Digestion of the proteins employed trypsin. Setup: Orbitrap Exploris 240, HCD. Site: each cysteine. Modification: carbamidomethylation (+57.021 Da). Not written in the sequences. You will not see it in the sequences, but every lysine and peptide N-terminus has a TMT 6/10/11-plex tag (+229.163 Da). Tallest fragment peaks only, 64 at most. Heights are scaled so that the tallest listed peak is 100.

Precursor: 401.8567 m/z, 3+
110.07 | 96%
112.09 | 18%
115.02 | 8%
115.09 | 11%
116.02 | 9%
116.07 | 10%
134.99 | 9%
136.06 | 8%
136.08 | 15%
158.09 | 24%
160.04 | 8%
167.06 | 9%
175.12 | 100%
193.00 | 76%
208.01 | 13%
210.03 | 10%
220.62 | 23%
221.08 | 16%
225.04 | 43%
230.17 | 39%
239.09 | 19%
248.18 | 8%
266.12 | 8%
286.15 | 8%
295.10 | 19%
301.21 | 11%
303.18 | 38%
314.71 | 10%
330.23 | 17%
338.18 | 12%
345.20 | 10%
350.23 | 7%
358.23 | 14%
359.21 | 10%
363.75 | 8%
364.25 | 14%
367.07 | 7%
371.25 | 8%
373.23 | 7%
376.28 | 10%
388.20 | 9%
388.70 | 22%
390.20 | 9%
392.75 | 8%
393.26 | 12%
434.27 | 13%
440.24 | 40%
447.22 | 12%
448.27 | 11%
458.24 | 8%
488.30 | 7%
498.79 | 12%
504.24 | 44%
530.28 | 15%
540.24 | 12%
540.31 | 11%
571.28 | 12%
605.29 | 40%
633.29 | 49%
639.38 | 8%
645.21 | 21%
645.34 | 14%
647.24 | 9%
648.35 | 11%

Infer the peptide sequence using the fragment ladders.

Precursor neutral mass is 1202.548 Da (m/z 401.8567, charge state 3+).

From a start of water plus a proton (19.018), the y ions read from the C-terminal end:
y1 175.12: +156.10 = R
y2 303.18: +128.06 = Q
y3 440.24: +137.06 = H
y4 571.28: +131.04 = M
Whole peptide (MH+) minus the last y ion: 632.28 = an unassigned stretch

We read the b series from the N-terminus, starting from a proton (1.007):
b1 390.20: +389.19 = C(+57.02) with the terminal +229.16
b2 447.22: +57.02 = G
b3 504.24: +57.02 = G
b4 633.29: +129.05 = E

The peptide assignment is CGGEMHQR, for which the calculated mass is 1202.549 Da.

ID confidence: near certain
Fragment assignments: [(110.07, "H immonium"), (112.09, "R-NH3 immonium"), (158.09, "y1-NH3"), (175.12, "y1"), (220.62, "y3++"), (230.17, "intact tag"), (286.15, "y2-NH3"), (303.18, "y2"), (390.20, "b1"), (440.24, "y3"), (447.22, "b2"), (504.24, "b3"), (571.28, "y4"), (605.29, "a4"), (633.29, "b4")]